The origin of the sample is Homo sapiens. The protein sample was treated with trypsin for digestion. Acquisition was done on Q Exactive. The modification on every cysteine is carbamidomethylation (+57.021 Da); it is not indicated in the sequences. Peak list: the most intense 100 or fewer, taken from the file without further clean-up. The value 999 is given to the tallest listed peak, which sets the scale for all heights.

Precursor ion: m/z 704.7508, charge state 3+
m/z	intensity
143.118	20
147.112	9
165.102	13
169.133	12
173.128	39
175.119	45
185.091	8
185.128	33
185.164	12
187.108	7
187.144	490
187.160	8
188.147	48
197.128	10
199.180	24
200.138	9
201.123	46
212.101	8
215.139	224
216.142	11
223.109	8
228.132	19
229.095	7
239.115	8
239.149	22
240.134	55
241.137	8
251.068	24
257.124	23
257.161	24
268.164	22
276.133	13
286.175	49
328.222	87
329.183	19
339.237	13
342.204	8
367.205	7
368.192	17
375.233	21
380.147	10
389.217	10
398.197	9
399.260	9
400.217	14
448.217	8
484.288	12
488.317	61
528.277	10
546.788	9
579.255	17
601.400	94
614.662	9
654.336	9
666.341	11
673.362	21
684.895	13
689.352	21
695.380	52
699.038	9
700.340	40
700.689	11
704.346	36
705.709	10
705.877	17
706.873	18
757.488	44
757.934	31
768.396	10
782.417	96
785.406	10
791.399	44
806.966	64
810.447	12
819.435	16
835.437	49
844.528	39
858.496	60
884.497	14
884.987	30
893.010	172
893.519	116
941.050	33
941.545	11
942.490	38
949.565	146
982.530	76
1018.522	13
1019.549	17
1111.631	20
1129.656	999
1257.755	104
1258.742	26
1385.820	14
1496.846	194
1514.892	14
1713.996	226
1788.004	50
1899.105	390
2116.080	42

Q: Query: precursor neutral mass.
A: The value is 2111.231 Da, the product of (m/z − 1.00728) and 3.

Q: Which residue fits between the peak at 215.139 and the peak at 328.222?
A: The gap is 113.083, which matches leucine or isoleucine (L/I), residue mass 113.084.

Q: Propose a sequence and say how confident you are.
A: TILATVQQKPSTSGVILSIR
Conf.: secure
Could also be: n/a

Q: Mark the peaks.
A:
1129.656 → y11
187.144 → a2
1713.996 → y16
215.139 → b2
1496.846 → y14-NH3
893.010 → y17++
949.565 → y18++
893.519 → y17++ 13C
1257.755 → y12
601.400 → y5
328.222 → b3
806.966 → y15++
488.317 → y4
286.175 → internal LAT
188.147 → a2 13C
201.123 → internal TV
175.119 → y1
757.488 → y7
173.128 → internal TV-CO
844.528 → y8
941.050 → y18-NH3++
185.128 → internal LA
257.161 → internal QK
257.124 → internal QQ
268.164 → internal LAT-H2O
375.233 → y3
1111.631 → y11-H2O
228.132 → internal VQ
329.183 → internal TVQ
400.217 → internal ATVQ
1385.820 → y13
884.497 → y17-NH3++
684.895 → y13-NH3++
484.288 → internal VQQK
941.545 → y18-NH3++ 13C
216.142 → b2 13C
197.128 → b2-H2O
200.138 → internal VQ-CO
399.260 → b4
185.091 → internal PS